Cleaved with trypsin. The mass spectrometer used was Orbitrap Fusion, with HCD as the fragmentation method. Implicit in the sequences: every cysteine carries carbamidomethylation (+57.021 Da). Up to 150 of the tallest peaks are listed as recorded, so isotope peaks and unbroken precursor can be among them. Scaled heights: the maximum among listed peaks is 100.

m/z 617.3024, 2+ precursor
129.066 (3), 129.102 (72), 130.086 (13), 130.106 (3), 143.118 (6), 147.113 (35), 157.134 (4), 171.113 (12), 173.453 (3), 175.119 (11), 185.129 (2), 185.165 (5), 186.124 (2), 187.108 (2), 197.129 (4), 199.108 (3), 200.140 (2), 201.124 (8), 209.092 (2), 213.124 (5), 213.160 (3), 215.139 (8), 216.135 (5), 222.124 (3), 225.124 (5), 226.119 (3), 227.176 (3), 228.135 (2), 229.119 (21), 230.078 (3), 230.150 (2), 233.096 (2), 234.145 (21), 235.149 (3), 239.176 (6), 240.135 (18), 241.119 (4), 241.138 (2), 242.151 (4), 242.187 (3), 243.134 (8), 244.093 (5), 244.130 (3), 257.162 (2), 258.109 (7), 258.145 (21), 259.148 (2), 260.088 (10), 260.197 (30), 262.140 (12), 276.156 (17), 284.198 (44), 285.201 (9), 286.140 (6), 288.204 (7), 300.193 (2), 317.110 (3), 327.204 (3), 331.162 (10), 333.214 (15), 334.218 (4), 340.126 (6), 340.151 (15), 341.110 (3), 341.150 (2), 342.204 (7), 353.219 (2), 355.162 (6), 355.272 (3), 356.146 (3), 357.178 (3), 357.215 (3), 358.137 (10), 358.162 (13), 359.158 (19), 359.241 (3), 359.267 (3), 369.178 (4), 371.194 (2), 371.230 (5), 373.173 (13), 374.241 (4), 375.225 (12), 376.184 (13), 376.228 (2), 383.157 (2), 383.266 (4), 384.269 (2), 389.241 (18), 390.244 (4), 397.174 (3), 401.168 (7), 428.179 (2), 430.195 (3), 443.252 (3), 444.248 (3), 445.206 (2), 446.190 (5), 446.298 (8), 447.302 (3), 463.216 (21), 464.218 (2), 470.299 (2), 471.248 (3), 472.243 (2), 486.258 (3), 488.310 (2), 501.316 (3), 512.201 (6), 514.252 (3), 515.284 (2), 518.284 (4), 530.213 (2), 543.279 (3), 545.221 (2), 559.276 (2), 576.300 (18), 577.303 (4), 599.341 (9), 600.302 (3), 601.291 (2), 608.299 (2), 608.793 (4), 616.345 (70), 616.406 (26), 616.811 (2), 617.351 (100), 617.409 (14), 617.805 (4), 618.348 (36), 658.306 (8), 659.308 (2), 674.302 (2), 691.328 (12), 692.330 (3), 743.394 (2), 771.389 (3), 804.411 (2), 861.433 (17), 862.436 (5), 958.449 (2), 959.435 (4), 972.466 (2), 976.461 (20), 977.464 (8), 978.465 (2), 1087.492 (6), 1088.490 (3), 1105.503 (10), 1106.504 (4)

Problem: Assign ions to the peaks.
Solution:
y1+	147.113
y2+	262.140
y3+	376.184
y4+	463.216
y5+	576.300
y6+	691.328
y7+	804.411
y8+	861.433
y9+	976.461
y10+	1105.503
b2+	258.145
b3+	373.173
b4+	430.195
b5+	543.279
b6+	658.306
b7+	771.389
b9+	972.466
b10+	1087.492
y1-H2O+	129.102
y1-NH3+	130.086
y2-H2O+	244.130
y3-NH3+	359.158
y4-H2O+	445.206
y4-NH3+	446.190
y5-NH3+	559.276
y6-NH3+	674.302
y9-H2O+	958.449
y9-NH3+	959.435
b2-H2O+	240.135
b2-NH3+	241.119
b3-H2O+	355.162
b3-NH3+	356.146
a2+	230.150
a5+	515.284
a7+	743.394
prec-H2O++	608.299
prec-NH3++	608.793
int. N(deam)GI	286.140
int. SND	317.110
int. IDL	342.204
int. N(deam)GID	401.168
y1-H2O+ 13C	130.106
b2-H2O+ 13C	241.138
b2+ 13C	259.148
y4+ 13C	464.218
y5+ 13C	577.303
b6+ 13C	659.308
y6+ 13C	692.330
y8+ 13C	862.436
y9+ 13C	977.464
y9+ 13C2	978.465
b10+ 13C	1088.490
y10+ 13C	1106.504

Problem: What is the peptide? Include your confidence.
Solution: KEN(deam)GIDLSNDK [99%]

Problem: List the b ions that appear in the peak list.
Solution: b2, b3, b4, b5, b6, b7, b9 and b10.

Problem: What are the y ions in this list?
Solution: y1, y2, y3, y4, y5, y6, y7, y8, y9 and y10.

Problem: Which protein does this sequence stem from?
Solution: Chaperone protein DnaK (dnaK, D5RES0), residues 217 to 227.